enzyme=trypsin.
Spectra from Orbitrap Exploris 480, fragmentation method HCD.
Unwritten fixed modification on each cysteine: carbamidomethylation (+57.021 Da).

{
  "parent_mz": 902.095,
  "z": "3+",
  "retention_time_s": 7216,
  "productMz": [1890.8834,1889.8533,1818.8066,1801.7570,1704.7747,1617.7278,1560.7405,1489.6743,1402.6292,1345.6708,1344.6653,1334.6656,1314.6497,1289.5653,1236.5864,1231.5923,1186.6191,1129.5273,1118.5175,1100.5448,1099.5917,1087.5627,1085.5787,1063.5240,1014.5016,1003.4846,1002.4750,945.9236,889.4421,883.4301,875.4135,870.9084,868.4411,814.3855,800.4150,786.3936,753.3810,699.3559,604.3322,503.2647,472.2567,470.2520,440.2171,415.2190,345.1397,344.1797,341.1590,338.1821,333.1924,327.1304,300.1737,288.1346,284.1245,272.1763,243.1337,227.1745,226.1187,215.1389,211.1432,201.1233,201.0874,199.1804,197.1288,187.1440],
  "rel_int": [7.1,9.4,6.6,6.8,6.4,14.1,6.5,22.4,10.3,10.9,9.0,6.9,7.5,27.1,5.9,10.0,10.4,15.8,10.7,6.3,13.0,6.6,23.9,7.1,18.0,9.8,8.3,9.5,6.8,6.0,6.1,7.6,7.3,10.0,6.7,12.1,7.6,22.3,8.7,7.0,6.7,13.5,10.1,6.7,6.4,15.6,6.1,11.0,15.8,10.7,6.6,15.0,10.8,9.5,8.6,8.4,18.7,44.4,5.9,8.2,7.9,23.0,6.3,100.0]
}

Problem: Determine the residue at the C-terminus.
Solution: K, that is, lysine.

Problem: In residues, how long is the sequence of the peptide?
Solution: Residues: 25.

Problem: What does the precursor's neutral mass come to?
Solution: The neutral mass is 2703.263 Da, from (m/z − 1.00728) × 3.

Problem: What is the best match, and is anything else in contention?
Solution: TIEATWLANSGASLCDLSN(deam)GTAHWK - confident, 99%

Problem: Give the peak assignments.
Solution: y2 = 333.19, y3 = 470.25, y6 = 699.36, y7 = 814.39, y9 = 1014.50, y10 = 1129.53, y11 = 1289.57, y12 = 1402.63, y13 = 1489.67, y15 = 1617.73, y16 = 1704.77, y17 = 1818.81, y18 = 1889.85, b2 = 215.14, b3 = 344.18, b4 = 415.22, b18 = 1890.88, y17-NH3 = 1801.76, y23-H2O²⁺ = 1236.59, b2-H2O = 197.13, a2 = 187.14, int(EA) = 201.09, int(SL) = 201.12, int(IE) = 243.13, int(TW) = 288.13, int(N(deam)GTA) = 345.14, int(ATWL) = 472.26

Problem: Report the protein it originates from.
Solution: Osmotically inducible protein (OsmC-like) (Rmet_3616, Q1LH88), residues 2 to 26.

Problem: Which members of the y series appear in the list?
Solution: y2, y3, y6, y7, y9, y10, y11, y12, y13, y15, y16, y17 and y18.

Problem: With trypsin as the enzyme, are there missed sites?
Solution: No.